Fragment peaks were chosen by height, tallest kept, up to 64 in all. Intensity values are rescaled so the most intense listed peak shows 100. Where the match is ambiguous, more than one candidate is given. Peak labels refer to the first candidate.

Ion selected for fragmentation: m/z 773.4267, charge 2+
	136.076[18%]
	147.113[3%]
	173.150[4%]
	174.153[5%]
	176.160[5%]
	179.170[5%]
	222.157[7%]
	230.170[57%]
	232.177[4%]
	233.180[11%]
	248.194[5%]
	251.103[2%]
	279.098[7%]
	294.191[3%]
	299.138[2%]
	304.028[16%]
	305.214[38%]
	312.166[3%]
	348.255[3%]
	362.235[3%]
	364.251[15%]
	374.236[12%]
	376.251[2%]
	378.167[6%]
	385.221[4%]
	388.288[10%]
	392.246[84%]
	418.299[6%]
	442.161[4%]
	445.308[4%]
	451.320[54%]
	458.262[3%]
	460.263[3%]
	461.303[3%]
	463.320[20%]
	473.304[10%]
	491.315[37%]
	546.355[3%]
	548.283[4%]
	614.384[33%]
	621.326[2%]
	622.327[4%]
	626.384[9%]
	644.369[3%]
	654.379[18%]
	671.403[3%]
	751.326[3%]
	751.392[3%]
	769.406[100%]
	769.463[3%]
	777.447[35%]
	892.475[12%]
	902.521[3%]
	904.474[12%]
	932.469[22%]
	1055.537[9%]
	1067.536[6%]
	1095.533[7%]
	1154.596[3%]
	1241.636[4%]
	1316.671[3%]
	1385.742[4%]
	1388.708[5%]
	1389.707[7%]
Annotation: b(4) = 769.406, b(1) = 392.246, y(1) = 451.320, cleaved tag = 305.214, b(2) = 491.315, y(3) = 777.447, y(2) = 614.384, b(5) = 932.469, a(2) = 463.320, imm(Y) = 136.076, b(3) = 654.379, a(1) = 364.251, y(4) = 892.475, a(5) = 904.474, b(2)-H2O = 473.304, a(3) = 626.384, y(5) = 1055.537, int YD = 279.098, b(6) = 1095.533, int VYD = 378.167, a(6) = 1067.536, int YDY = 442.161, b(4)-H2O = 751.392, y(6) = 1154.596, int YD-CO = 251.103
Matches:
#1 (+304.21)-SVYDYYK(+304.21) [0.99]
Matched intensity: 71%
Backbone bonds with an ion: 6 of 6
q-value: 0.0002
Protein's organism: Rattus norvegicus
Neutral mass: 1544.839 Da
Order not fixed by the main ion series: none

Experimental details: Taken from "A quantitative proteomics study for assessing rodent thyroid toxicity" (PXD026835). The specimen is from Rattus norvegicus. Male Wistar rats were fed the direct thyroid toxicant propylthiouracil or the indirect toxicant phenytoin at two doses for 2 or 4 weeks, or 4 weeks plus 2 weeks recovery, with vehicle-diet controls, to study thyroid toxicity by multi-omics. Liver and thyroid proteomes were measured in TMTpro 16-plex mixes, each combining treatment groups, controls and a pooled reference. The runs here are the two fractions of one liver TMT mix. Recorded for this sample: strain: Wistar (RjHan:WI), male; material: liver; fraction: 1. Proteins were digested with trypsin. Fragmentation: HCD; instrument: Q Exactive HF.